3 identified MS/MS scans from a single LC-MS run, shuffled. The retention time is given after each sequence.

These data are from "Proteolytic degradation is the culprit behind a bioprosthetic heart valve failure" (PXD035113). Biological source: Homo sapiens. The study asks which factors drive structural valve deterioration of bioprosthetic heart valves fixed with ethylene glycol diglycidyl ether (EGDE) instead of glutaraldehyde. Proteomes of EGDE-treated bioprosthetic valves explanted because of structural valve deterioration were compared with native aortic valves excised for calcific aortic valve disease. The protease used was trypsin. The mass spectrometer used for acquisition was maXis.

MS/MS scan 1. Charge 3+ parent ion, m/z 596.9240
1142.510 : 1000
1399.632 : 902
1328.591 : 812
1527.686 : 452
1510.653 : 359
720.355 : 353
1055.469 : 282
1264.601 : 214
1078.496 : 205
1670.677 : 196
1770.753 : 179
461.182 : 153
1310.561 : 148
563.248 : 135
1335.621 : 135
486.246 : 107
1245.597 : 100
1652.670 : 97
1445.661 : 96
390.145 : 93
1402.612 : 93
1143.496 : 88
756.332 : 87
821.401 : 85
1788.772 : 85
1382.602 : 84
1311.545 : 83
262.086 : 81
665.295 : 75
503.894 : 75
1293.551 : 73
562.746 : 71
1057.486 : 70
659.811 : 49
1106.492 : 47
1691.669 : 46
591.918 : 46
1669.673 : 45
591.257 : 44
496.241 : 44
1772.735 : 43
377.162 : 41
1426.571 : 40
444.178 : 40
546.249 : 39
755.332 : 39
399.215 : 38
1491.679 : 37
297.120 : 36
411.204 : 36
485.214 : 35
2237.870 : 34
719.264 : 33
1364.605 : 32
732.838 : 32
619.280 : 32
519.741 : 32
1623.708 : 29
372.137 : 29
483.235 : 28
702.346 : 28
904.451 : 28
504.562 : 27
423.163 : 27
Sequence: TC[Carbamidomethyl]QAWSSM[Oxidation]TPHSHSR
Posterior probability: 99%
Peak labels:
1142.510  y10
1399.632  y12
1328.591  y11
1527.686  y13
1510.653  y13-NH3
720.355  y6
1055.469  y9
1670.677  y14-NH3
461.182  b4
1310.561  y11-H2O
563.248  y10-NH3++
1335.621  y12-CH4SO
486.246  y4
390.145  b3
821.401  y7
1382.602  y12-NH3
1311.545  y11-NH3
262.086  b2
562.746  y10-H2O++
1669.673  y14-H2O
591.257  precursor-NH3+++
755.332  y13-H2O++
399.215  y3
411.204  y7++
1623.708  y14-CH4SO
372.137  b3-H2O
702.346  y6-H2O
Eluted at 8.3 min

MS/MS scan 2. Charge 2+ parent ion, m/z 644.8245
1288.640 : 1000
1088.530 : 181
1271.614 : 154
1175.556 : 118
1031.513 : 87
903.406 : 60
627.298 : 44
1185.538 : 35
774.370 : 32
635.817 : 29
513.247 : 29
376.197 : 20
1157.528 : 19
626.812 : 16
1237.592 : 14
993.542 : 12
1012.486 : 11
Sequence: LSGKEFNHNSR
Posterior probability: 99%
Peak labels:
1288.640  precursor
1088.530  y9
1175.556  y10
1031.513  y8
903.406  y7
627.298  y5
774.370  y6
635.817  precursor-H2O++
513.247  y4
376.197  y3
1157.528  y10-H2O
Eluted at 7.0 min

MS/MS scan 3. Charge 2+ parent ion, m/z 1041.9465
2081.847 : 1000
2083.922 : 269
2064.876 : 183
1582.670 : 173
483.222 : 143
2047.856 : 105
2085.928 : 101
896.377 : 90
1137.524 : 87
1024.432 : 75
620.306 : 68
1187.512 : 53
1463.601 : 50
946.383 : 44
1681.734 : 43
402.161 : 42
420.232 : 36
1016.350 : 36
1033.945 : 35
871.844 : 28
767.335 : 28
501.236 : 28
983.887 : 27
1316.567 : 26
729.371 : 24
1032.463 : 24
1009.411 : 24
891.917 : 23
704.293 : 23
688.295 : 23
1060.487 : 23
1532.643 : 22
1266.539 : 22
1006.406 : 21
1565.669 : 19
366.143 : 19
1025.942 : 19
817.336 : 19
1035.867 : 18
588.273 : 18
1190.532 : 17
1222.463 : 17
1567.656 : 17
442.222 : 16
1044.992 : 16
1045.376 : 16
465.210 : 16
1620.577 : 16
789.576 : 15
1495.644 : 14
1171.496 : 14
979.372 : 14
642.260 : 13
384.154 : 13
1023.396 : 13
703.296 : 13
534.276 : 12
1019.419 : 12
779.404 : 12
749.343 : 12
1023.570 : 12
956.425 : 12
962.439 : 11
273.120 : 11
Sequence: GDQTVSDNELQEM[Oxidation]SNQGSK
Posterior probability: 99%
Peak labels:
1582.670  y14
483.222  b5-H2O
896.377  y8
1137.524  y10
1024.432  y9
620.306  y6
1187.512  b11
1463.601  b13
946.383  b9
1681.734  y15
402.161  b4
767.335  y7
501.236  b5
1316.567  b12
1532.643  b14-H2O
1266.539  y11
1006.406  y9-H2O
1565.669  y14-NH3
817.336  b8
588.273  b6
1495.644  y13
384.154  b4-H2O
703.296  b7
273.120  a3
Eluted at 12.5 min